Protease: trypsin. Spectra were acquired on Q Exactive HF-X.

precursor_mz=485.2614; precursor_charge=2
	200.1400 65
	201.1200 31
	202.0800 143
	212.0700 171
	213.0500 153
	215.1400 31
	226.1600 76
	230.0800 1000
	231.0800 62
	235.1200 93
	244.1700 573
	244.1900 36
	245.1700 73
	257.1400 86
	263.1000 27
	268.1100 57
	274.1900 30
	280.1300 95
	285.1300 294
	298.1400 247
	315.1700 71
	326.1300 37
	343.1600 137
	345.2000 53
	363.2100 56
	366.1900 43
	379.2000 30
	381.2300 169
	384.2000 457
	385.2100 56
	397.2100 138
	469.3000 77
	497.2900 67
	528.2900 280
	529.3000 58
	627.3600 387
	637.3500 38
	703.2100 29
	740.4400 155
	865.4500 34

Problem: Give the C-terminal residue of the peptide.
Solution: Lysine (K).

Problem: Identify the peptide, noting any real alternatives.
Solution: DNIVFHPK
Match probability: 99%

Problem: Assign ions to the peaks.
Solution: b(2) = 230.08 | y(2) = 244.17 | int. VFH = 384.20 | y(5) = 627.36 | y(4) = 528.29 | b(2)-H2O = 212.07 | y(3) = 381.23 | y(6) = 740.44 | b(2)-NH3 = 213.05 | a(2) = 202.08 | b(3) = 343.16 | int. HP = 235.12 | a(3) = 315.17 | int. IVFH = 497.29 | y(3)-H2O = 363.21 | b(3)-NH3 = 326.13

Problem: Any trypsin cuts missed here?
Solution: The peptide contains none.

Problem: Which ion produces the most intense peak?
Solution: m/z: 230.0800 | Ion: b(2) | Description: the first 2 residues (DN), charge 1+